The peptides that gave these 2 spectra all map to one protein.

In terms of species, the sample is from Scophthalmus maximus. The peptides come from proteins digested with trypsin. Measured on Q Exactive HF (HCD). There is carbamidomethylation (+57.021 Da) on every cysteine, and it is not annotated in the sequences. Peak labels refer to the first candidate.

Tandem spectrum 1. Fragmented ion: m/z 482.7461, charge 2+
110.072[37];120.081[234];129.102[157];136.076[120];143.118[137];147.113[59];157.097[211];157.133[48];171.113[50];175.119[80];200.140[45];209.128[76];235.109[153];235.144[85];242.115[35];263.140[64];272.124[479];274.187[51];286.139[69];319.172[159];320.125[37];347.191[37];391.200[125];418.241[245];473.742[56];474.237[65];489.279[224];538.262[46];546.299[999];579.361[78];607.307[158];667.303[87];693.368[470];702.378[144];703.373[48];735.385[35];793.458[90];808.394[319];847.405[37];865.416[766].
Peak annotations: {"175.119": "y1+ +R", "319.172": "y3+ +SG", "418.241": "y4+ +V", "489.279": "y5+ +A", "546.299": "y6+ +G", "693.368": "y7+ +F", "347.191": "y7++", "808.394": "y8+ +D", "865.416": "y9+ +G", "157.097": "b2+ +VG", "272.124": "b3+ +D", "847.405": "y9-H2O+", "129.102": "a2+", "473.742": "precursor-H2O++", "474.237": "precursor-NH3++", "143.118": "int(AV-CO)", "171.113": "int(AV)", "320.125": "int(GDF)", "120.081": "immonium F"}
Suggested sequence: VGDFGAVSGR [near certain, 99%]

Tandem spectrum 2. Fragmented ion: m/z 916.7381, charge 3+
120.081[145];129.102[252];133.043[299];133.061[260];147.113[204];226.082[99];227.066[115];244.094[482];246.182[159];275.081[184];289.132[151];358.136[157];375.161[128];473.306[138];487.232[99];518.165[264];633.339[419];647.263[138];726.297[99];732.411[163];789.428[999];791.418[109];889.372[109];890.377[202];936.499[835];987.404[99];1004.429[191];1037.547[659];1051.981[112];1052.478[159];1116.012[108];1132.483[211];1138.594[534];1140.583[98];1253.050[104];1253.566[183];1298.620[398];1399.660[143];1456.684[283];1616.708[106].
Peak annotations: {"147.113": "y1+ +K", "246.182": "y2+ +V", "473.306": "y4+ +NI", "633.339": "y5+ +C", "732.411": "y6+ +V", "789.428": "y7+ +G", "936.499": "y8+ +F", "1037.547": "y9+ +T", "1138.594": "y10+ +T", "1298.620": "y11+ +C", "1399.660": "y12+ +T", "1456.684": "y13+ +G", "1616.708": "y14+ +C", "1051.981": "y18++", "1116.012": "y19++ +K", "1253.050": "y21++ +NC", "244.094": "b2+ +DQ", "358.136": "b3+ +N", "518.165": "b4+ +C", "890.377": "b7+ +KPF", "1004.429": "b8+ +N", "1132.483": "b9+ +Q", "129.102": "y1-H2O+", "226.082": "b2-H2O+", "227.066": "b2-NH3+", "726.297": "b6-NH3+", "987.404": "b8-NH3+", "275.081": "int(NC)", "289.132": "int(CK)", "487.232": "int(PFNQ)", "647.263": "int(PFNQC)", "120.081": "immonium F", "133.043": "immonium C(cam)", "1052.478": "y18++ isotope"}
Suggested sequence: DQNCKPFNQCGTCTTFGVCNIVK [near certain, 99%]

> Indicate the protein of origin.
Cathepsin Z (ctsz, A0A8D3C879).

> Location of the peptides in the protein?
DQNCKPFNQCGTCTTFGVCNIVK (176-198), VGDFGAVSGR (205-214).

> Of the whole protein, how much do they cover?
Sequence coverage is 10% (33 of 323 residues).